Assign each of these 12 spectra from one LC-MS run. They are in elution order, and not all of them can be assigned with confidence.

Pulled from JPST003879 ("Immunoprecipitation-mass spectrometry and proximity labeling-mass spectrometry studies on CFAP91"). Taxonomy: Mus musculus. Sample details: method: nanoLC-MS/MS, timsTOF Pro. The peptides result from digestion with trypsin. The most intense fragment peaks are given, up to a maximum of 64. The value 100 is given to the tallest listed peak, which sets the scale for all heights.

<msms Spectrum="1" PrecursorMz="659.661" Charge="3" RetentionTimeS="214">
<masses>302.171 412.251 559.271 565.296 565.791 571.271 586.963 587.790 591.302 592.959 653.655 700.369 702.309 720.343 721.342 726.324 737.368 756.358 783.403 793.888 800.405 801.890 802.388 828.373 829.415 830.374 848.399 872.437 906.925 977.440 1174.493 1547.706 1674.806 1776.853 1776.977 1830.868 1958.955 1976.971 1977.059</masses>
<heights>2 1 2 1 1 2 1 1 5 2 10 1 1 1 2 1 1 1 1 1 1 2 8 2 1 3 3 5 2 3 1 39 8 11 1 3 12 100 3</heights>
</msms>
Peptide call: SLTKPETDKEQESEVEK
Assignment confidence: 99%
Protein's organism: Mus musculus; Measured neutral mass: 1975.961 Da
Matched peaks: 302.171: b3+; 412.251: b4-H2O+; 559.271: y14+++; 565.296: b10++; 571.271: internal PETDK; 591.302: y5+; 592.959: y15+++; 653.655: precursor-H2O+++; 720.343: y6+; 737.368: b13++; 801.890: b14++; 829.415: y14-H2O++; 830.374: y7-H2O+; 848.399: y7+; 872.437: b8+; 906.925: b16-H2O++; 977.440: y8+; 1547.706: y13+; 1776.853: y15+; 1830.868: b16+; 1976.971: precursor+

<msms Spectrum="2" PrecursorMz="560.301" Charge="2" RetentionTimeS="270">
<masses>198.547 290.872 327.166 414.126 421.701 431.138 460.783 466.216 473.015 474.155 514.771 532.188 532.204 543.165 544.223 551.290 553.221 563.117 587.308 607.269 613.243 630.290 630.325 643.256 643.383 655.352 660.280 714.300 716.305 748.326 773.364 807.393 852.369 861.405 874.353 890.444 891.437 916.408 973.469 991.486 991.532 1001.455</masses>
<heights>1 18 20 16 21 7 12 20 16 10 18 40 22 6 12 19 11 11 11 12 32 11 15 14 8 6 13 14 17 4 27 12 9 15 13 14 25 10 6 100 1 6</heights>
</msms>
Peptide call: KTDDAEISIK
Assignment confidence: 98%
Protein's organism: Mus musculus; Measured neutral mass: 1118.587 Da
Matched peaks: 327.166: b3-H2O+; 421.701: b8-H2O++; 431.138: internal DDAE; 551.290: precursor-H2O++; 643.256: b6-NH3+; 660.280: b6+; 773.364: b7+; 890.444: y8+; 973.469: b9+; 991.486: y9+

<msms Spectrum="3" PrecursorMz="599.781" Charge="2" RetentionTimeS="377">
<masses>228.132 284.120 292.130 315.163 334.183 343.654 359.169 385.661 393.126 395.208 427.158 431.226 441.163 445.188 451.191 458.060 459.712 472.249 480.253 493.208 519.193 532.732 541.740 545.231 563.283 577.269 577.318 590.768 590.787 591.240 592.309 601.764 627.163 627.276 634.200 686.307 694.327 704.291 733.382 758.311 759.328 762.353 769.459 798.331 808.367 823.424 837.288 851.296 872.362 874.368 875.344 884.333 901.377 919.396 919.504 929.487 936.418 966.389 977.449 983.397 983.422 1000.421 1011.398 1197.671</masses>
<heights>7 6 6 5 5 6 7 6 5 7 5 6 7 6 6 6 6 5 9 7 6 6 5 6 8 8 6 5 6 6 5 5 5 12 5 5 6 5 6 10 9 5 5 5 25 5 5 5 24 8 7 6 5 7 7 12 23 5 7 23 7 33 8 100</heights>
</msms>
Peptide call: VVQNMM[Oxidation]FEGK
Assignment confidence: 85%
Competing matches: VVQNM[Oxidation]MFEGK 10%
The peaks do not settle the modification site.
Protein's organism: Mus musculus; Measured neutral mass: 1197.547 Da
Matched peaks for the leading candidate: 315.163: y3-H2O+; 393.126: internal NMM[Oxidation]; 480.253: y4+; 541.740: y9-NH3++; 563.283: y5-CH4SO+; 590.787: precursor-H2O++; 627.276: y5+; 758.311: y6+; 808.367: y7-CH4SO+; 872.362: y7+; 936.418: y8-CH4SO+; 983.397: y8-NH3+; 1000.421: y8+

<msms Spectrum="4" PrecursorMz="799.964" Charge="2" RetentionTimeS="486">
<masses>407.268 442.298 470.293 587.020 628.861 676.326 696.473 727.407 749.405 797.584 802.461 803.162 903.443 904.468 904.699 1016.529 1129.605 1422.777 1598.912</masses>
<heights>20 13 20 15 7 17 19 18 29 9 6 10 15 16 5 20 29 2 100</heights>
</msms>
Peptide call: LKEVLLQVEDERK
Assignment confidence: 90%
Protein's organism: Mus musculus; Measured neutral mass: 1597.913 Da
Matched peaks: 442.298: a4+; 470.293: b4+; 676.326: y5+; 696.473: b6+; 903.443: y7+; 1016.529: y8+; 1129.605: y9+

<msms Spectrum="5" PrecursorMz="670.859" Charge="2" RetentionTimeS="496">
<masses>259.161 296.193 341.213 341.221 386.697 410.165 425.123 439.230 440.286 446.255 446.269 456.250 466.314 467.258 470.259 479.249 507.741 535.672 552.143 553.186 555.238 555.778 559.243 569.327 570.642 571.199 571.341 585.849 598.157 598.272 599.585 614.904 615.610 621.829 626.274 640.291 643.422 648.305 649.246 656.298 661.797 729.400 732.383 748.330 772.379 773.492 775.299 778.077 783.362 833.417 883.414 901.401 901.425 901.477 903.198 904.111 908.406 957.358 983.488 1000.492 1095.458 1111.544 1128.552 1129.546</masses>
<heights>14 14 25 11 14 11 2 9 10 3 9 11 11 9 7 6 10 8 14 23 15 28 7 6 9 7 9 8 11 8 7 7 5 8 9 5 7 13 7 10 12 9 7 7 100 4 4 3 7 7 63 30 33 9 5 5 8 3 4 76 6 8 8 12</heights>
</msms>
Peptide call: VLQVEPDNDLAK
Assignment confidence: 90%
Protein's organism: Mus musculus; Measured neutral mass: 1339.703 Da
Matched peaks: 341.221: b3+; 386.697: y7++; 440.286: b4+; 446.255: y4+; 470.259: internal LQVE; 555.238: internal PDNDL; 555.778: y10-H2O++; 569.327: b5+; 626.274: internal PDNDLA; 772.379: y7+; 883.414: y8-H2O+; 901.425: y8+; 1000.492: y9+; 1128.552: y10+

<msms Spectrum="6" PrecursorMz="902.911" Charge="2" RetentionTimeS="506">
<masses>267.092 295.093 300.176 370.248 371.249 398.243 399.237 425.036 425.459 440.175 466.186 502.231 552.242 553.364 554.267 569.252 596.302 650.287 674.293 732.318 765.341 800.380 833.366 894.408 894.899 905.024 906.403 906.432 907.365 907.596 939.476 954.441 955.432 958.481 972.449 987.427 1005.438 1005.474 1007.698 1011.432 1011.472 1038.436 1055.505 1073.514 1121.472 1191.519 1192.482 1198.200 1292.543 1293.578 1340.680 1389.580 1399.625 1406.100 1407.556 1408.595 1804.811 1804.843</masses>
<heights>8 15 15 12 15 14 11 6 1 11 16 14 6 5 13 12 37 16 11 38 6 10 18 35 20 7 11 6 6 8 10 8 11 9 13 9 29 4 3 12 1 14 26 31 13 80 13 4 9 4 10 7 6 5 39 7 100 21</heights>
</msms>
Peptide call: IANVDTADTATYYC[Carbamidomethyl]AR
Assignment confidence: 99%
Protein's organism: Mus musculus; Measured neutral mass: 1803.807 Da
Matched peaks: 370.248: a4+; 398.243: b4+; 569.252: y4+; 596.302: b6-H2O+; 732.318: y5+; 800.380: b8+; 833.366: y6+; 894.408: precursor-NH3++; 954.441: b10-H2O+; 955.432: b10-NH3+; 972.449: b10+; 987.427: y8-H2O+; 1005.438: y8+; 1055.505: b11-H2O+; 1073.514: b11+; 1191.519: y10+; 1292.543: y11+; 1389.580: y12-H2O+; 1399.625: b13+; 1804.811: precursor+

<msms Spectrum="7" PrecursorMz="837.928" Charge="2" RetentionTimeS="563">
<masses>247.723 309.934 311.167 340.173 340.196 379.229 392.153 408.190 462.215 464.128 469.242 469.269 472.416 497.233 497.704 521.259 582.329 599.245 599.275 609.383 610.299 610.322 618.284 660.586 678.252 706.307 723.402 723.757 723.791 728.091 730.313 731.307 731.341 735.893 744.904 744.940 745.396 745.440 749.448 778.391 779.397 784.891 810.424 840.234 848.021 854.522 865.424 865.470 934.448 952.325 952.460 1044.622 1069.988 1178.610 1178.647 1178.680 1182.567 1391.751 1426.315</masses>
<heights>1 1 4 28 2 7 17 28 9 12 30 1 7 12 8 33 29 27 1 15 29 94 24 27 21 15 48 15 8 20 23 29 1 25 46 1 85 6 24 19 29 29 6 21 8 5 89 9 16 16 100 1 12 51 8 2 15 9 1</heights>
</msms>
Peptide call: ADPNVLLSSSSQEVTK
Assignment confidence: 90%
Measured neutral mass: 1673.841 Da
Matched peaks: 469.242: a5+; 497.233: b5+; 610.322: b6+; 723.402: b7+; 735.893: y14-H2O++; 744.904: y14++; 778.391: y7+; 810.424: b8+; 865.424: y8+; 934.448: y9-H2O+; 952.460: y9+; 1178.610: y11+; 1182.567: b12-NH3+; 1391.751: y13+

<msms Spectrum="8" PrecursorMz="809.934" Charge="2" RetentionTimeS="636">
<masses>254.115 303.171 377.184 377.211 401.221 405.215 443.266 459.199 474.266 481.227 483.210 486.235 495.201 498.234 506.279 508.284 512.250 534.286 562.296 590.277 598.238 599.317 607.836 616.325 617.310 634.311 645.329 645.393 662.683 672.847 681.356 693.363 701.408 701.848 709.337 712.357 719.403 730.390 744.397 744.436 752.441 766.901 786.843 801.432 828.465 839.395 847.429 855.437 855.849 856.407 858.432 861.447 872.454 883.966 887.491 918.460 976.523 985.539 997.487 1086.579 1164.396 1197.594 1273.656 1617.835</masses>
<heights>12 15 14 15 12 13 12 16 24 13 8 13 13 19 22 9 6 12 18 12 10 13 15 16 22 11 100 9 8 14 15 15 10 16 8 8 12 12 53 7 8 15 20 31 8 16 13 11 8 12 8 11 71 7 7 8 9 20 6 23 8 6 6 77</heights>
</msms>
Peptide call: SLGFQTIQVGNQQAK
Assignment confidence: 99%
Protein's organism: Mus musculus; Measured neutral mass: 1617.853 Da
Matched peaks: 405.215: b4+; 474.266: y4+; 599.317: y11-NH3++; 607.836: y11++; 634.311: b6+; 645.329: y6+; 672.847: y12-NH3++; 681.356: y12++; 730.390: b7-NH3+; 744.397: y7+; 801.432: precursor-NH3++; 855.437: y8-NH3+; 858.432: b8-NH3+; 872.454: y8+; 985.539: y9+; 1086.579: y10+; 1273.656: b12+

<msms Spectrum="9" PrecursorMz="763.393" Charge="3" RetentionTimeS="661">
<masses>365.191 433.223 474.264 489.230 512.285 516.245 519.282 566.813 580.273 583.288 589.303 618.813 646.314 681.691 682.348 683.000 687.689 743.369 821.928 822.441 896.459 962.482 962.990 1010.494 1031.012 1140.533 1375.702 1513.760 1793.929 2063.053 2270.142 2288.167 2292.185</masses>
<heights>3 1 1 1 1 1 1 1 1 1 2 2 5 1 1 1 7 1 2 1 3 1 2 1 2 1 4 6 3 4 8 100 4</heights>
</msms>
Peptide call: NLHEDKLSVIENHLGDLEGR
Assignment confidence: 90%
Protein's organism: Mus musculus; Measured neutral mass: 2287.157 Da
Matched peaks: 365.191: b3+; 474.264: y4+; 589.303: y5+; 646.314: y6+; 821.928: b14++; 896.459: y8+; 962.482: y17++; 962.990: y17++ 13C; 1010.494: y9+; 1031.012: y18++; 1375.702: b12-NH3+

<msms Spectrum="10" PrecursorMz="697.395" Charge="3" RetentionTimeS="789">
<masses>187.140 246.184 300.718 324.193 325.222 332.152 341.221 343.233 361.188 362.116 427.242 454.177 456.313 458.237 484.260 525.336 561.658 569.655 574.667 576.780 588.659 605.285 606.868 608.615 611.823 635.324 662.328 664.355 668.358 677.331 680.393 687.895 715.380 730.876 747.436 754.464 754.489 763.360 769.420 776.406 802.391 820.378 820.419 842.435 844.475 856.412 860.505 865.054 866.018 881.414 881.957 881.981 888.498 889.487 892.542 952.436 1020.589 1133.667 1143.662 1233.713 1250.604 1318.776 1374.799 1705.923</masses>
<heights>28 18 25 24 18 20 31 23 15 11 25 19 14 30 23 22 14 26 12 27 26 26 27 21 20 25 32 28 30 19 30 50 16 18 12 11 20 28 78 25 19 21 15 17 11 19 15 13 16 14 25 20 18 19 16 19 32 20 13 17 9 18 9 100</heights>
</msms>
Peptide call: TLLGPAYGSPIEHAQVLPVK
Assignment confidence: 99%
Protein's organism: Mus musculus; Measured neutral mass: 2089.163 Da
Matched peaks: 187.140: a2+; 246.184: y2+; 325.222: y3-H2O+; 341.221: internal QVL; 343.233: y3+; 456.313: y4+; 606.868: y11-H2O++; 687.895: y13++; 754.489: y7+; 769.420: y14++; 842.435: b9-H2O+; 844.475: y16-H2O++; 881.981: y17++; 1020.589: y9+; 1133.667: y10+; 1374.799: y13+; 1705.923: y16+

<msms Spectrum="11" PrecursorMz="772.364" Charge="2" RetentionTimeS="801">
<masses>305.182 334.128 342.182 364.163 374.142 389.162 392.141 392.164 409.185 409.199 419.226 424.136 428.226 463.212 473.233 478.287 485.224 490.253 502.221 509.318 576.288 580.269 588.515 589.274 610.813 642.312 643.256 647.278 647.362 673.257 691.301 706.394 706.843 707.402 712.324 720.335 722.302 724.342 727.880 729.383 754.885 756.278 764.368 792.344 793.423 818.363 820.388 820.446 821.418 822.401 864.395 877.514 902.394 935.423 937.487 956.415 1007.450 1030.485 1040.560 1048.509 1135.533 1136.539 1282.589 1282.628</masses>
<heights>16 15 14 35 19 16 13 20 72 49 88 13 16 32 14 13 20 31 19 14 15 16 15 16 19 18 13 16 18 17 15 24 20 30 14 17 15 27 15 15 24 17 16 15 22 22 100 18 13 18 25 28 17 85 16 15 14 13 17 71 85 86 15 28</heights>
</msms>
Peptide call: NFFSLDGC[Carbamidomethyl]LANSAK
Assignment confidence: 99%
Protein's organism: Mus musculus; Measured neutral mass: 1542.713 Da
Matched peaks: 305.182: y3+; 392.164: b3-NH3+; 409.185: b3+; 419.226: y4+; 473.233: y5-NH3+; 490.253: y5+; 706.843: y13-NH3++; 724.342: b6+; 820.388: y8+; 935.423: y9+; 1030.485: y10-H2O+; 1048.509: y10+; 1135.533: y11+; 1136.539: y11+ 13C; 1282.628: y12+

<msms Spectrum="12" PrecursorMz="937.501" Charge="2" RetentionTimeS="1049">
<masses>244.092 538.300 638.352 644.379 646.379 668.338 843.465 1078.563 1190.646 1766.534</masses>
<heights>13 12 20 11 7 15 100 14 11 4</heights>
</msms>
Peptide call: ELVNEVIYAAQENLIR
Assignment confidence: 60%
Competing matches: anything else 40%
Measured neutral mass: 1872.987 Da
Matched peaks: 244.092: internal NE; 644.379: y5+; 843.465: y7+; 1190.646: y10+